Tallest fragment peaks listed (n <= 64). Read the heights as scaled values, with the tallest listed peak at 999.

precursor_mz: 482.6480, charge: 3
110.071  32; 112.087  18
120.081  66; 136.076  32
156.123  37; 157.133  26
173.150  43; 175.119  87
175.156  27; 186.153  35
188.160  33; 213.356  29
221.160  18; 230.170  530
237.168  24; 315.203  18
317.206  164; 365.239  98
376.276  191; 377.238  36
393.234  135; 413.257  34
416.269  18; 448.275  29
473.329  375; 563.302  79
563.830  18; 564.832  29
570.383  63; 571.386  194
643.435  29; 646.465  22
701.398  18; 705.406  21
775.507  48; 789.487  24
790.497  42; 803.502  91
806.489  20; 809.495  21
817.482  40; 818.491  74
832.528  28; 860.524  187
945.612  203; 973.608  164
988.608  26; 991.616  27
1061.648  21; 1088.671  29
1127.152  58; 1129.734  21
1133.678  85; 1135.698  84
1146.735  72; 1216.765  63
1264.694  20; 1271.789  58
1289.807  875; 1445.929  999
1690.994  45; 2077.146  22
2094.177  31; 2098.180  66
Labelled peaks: 1445.929 parent; 230.170 whole tag; 473.329 y2; 945.612 a5; 376.276 y1; 860.524 b4; 973.608 b5; 317.206 b1; 803.502 b3; 775.507 a3; 643.435 y4; 832.528 a4; 237.168 y2++; 646.465 a2; 1129.734 y6
Ranking:
- [+229.1629]-SK[+229.1629]EGIPK[+229.1629] (prob. 95%)
Explained intensity: 50%; Cleavages seen: 5 of 6; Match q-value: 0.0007; From protein: All-trans-retinol dehydrogenase [NAD(+)] ADH1B (ADH1B, P00325); Order taken from the database: K2-E3

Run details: Taxonomy: Homo sapiens. Sample details: material: esophageal biopsy; multiplexed: Barrett's esophagus, paired adjacent normal and non-Barrett's control biopsies. enzyme=trypsin. Tandem mass spectra were obtained on Q Exactive HF-X. Charge deconvolution was applied to those fragments whose charge was readable.